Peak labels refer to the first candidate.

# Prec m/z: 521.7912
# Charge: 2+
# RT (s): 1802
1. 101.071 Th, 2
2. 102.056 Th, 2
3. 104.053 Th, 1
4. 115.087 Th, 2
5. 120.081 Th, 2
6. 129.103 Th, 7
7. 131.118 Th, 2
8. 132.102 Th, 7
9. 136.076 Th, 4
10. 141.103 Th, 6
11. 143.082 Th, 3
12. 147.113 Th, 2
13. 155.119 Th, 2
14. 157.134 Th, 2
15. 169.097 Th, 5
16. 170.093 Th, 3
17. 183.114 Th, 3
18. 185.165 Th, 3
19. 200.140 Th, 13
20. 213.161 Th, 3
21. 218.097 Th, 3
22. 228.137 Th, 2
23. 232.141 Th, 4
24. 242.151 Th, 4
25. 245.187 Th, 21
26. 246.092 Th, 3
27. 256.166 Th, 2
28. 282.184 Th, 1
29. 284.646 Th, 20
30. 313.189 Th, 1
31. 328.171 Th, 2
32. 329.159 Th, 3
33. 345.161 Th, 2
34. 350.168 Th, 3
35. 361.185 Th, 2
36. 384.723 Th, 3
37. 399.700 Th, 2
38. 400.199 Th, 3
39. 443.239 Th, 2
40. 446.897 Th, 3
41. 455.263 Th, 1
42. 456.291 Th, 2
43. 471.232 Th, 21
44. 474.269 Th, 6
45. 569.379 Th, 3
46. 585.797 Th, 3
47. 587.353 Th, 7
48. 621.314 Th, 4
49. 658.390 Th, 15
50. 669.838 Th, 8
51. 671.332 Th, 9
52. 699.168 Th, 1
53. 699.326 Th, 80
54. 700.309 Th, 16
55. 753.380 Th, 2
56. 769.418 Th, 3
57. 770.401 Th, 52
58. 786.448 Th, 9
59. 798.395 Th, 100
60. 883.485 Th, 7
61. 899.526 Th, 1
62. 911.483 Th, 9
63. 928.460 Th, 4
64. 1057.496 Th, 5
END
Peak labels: 132.102 -> y1, 245.187 -> y2, 329.159 -> b3, 400.199 -> b4, 471.232 -> b5, 284.646 -> b6++, 699.326 -> b7, 350.168 -> b7++, 798.395 -> b8, 399.700 -> b8++, 911.483 -> b9, 443.239 -> a5, 671.332 -> a7, 770.401 -> a8, 883.485 -> a9, 115.087 -> internal AA-CO, 141.103 -> internal AP-CO, 143.082 -> internal AA, 169.097 -> internal AP, 185.165 -> internal VI-CO, 213.161 -> internal VI, 328.171 -> internal PMV, 104.053 -> Imm-M
Rank 1: RGDAAPMVIL
Assignment confidence: very strong, 99%
Calculated monoisotopic mass: 1041.5641 Da
Error: +3.6 ppm
Backbone bonds with an ion: 7 of 9
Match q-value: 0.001
From protein: Large ribosomal subunit protein bL17 (rplQ, A0A1M6GAK4)
Position in protein: 100-109

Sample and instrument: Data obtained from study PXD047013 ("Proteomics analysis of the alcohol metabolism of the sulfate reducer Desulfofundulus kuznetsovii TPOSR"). Sample species: Desulfofundulus sp. TPOSR. Sample details: strain: TPOSR (DSM 110707); genome: GCF_011393055.1; material: cells; treatment: lactate (20 mM) as electron donor; time: mid-exponential phase. The peptides come from proteins digested with trypsin. Instrument = Orbitrap Exploris 480; fragmentation = HCD.